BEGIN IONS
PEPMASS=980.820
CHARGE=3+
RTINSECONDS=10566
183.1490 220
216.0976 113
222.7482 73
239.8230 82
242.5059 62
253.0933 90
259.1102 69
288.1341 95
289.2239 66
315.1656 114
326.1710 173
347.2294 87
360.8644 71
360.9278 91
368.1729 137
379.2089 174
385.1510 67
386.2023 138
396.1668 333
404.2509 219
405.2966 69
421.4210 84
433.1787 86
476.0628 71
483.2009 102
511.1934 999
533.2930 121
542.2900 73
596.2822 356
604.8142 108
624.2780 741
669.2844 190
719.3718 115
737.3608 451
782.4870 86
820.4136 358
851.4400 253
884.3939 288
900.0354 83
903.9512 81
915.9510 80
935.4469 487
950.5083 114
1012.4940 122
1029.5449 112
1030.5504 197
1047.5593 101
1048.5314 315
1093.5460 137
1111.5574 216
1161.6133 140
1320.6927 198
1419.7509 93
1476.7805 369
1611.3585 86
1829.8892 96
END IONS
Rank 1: (-17.03)-QFHDILM(+15.99)KVPLDNNDLIDTWEGTVK (99%)
Modifications: cyclisation to pyroglutamate on the N-terminus and oxidation on M7; Chemical formula: C132H202N32O42S; Calculated mass: 2939.4375 Da; Protein's organism: Chlorobaculum tepidum; Stretches of unproven order: Q1-F2, L11-D15, T23-K25
Annotated peaks: 347.2294 (y3), 404.2509 (y4), 533.2930 (y5), 719.3718 (y6), 820.4136 (y7), 935.4469 (y8), 1048.5314 (y9), 1161.6133 (y10), 1829.8892 (y16), 259.1102 (b2), 396.1668 (b3), 511.1934 (b4), 624.2780 (b5), 737.3608 (b6), 884.3939 (b7), 1012.4940 (b8), 1111.5574 (b9), 604.8142 (b10^2), 1047.5593 (b9-CH4SO), 1093.5460 (b9-H2O), 368.1729 (a3), 483.2009 (a4), 596.2822 (a5), 253.0933 (int HD), 288.1341 (int TW), 326.1710 (int PLD), 669.2844 (int PLDNND)

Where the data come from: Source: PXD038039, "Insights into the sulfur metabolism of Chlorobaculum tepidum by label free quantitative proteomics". Sample source (organism): Chlorobaculum tepidum TLS. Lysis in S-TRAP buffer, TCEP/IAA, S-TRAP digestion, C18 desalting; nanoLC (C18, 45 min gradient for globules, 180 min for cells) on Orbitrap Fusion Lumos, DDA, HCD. The digestion used trypsin. Note that fragmentation was by HCD.